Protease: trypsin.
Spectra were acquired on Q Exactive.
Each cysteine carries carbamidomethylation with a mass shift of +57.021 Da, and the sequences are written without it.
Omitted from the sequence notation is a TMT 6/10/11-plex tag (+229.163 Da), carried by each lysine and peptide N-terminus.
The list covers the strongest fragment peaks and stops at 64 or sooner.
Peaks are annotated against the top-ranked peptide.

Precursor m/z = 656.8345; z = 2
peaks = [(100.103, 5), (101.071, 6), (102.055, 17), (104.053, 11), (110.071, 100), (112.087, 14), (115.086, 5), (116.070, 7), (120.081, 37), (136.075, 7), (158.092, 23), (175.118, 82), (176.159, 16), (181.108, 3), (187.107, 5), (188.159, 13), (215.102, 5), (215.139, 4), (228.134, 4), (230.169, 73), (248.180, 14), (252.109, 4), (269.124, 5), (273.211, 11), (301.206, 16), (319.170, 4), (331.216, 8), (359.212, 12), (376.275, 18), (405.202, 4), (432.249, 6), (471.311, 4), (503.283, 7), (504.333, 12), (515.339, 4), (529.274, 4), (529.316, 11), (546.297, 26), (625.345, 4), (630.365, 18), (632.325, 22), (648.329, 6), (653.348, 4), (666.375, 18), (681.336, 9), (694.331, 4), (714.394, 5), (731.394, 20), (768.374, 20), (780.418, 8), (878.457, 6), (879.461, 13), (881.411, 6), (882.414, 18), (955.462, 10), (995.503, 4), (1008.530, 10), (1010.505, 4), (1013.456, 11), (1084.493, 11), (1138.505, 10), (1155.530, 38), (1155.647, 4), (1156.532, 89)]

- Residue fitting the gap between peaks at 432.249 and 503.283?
  Measured gap 71.034 versus residue mass 71.037: a match to alanine (A).

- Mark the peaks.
  175.118: y_1 +R
681.336: y_5
881.411: y_7 +AE
301.206: b_1 +A
432.249: b_2 +M
503.283: b_3 +A
632.325: b_4 +E
731.394: b_5 +V
878.457: b_6 +F
158.092: y_1-NH3
273.211: a_1
102.055: immonium E
104.053: immonium M
112.087: immonium R-NH3
120.081: immonium F
230.169: intact tag

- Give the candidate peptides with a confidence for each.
  - AMAEVFMER	99%

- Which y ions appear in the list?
  y1, y5 and y7.

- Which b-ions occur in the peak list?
  b1, b2, b3, b4, b5 and b6.

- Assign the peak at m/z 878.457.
  m/z 878.457: b_6, the first 6 residues (AMAEVF), charge 1+.